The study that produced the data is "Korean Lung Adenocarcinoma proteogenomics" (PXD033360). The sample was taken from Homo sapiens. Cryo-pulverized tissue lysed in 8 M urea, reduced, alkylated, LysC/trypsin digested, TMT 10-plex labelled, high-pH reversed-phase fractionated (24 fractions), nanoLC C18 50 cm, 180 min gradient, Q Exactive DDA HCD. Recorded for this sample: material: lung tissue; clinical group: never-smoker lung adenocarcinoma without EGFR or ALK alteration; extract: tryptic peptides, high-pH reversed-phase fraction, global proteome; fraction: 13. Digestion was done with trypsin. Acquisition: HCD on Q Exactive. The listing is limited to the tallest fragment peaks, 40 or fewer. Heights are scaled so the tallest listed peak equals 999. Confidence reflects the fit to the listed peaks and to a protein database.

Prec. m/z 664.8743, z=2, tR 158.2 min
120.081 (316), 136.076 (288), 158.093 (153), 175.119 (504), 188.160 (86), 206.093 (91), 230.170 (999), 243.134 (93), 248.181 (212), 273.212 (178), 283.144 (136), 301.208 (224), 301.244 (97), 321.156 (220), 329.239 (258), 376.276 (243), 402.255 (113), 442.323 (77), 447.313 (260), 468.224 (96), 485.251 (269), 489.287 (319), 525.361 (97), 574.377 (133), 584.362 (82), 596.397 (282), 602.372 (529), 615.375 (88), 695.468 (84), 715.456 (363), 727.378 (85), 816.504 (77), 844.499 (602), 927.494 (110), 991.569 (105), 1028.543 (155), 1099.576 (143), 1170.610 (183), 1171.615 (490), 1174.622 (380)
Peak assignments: 175.119 y1, 485.251 y3, 727.378 y5, 927.494 y7, 1028.543 y8, 301.208 b1, 402.255 b2, 489.287 b3, 602.372 b4, 715.456 b5, 844.499 b6, 991.569 b7, 158.093 y1-NH3, 321.156 y2-NH3, 468.224 y3-NH3, 584.362 b4-H2O, 273.212 a1, 574.377 a4, 816.504 a6, 243.134 internal LE, 120.081 immonium F, 136.076 immonium Y, 230.170 cleaved tag
Assignment: [+229.1629]-ATSILEFYR (99%)
Explained intensity: 65%; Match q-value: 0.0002; Observed mass: 1327.734 Da; Residues whose order the peaks leave open: none